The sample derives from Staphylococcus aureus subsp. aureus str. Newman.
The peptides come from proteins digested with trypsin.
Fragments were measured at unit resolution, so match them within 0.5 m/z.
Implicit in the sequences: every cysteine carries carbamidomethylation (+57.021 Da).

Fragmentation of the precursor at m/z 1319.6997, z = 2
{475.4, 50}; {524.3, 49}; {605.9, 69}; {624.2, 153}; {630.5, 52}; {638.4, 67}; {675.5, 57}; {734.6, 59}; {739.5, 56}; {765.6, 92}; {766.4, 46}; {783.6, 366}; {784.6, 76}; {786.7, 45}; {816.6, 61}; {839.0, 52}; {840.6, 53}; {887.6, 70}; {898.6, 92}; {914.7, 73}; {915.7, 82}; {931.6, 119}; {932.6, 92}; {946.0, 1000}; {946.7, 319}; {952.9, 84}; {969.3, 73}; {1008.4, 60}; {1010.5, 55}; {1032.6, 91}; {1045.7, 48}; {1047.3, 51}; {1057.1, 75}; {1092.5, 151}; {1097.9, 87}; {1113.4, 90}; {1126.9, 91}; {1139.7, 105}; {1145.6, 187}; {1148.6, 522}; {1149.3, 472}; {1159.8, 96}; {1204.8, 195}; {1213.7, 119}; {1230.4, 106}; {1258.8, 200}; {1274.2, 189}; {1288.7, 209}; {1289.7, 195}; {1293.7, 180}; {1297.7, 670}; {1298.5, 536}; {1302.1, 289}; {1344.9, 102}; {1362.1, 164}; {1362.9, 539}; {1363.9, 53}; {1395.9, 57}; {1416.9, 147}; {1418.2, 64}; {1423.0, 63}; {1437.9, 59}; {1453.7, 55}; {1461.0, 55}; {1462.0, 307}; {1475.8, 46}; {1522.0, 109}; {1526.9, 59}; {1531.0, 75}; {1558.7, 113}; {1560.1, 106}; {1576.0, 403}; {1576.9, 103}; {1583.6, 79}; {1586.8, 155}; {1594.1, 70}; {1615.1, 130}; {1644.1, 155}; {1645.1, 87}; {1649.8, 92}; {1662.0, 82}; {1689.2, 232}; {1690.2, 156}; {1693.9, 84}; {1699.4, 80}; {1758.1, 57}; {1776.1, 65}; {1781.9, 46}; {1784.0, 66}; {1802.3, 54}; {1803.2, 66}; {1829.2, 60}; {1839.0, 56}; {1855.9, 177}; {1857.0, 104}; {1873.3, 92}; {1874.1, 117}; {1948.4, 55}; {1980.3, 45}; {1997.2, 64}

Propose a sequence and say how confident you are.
{"VNELYEALLNVGCITR(+10)PFPTGVR(+10)": "confident"}

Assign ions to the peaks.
[(783.6, "y7"), (1594.1, "y14"), (946.0, "y17 2+"), (1092.5, "y19 2+"), (1148.6, "y20 2+"), (1045.7, "b9"), (1159.8, "b10"), (1258.8, "b11"), (1475.8, "b13"), (1855.9, "b16"), (765.6, "y7-H2O"), (931.6, "y8-H2O"), (1802.3, "y16-H2O"), (1803.2, "y16-NH3"), (1874.1, "y17-NH3"), (914.7, "b8-H2O"), (915.7, "b8-NH3"), (1297.7, "b12-H2O"), (1839.0, "b16-NH3"), (1662.0, "a15"), (784.6, "y7 13C"), (1857.0, "b16 13C")]

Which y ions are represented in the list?
y7, y14, y17, y19 and y20.

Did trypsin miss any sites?
None.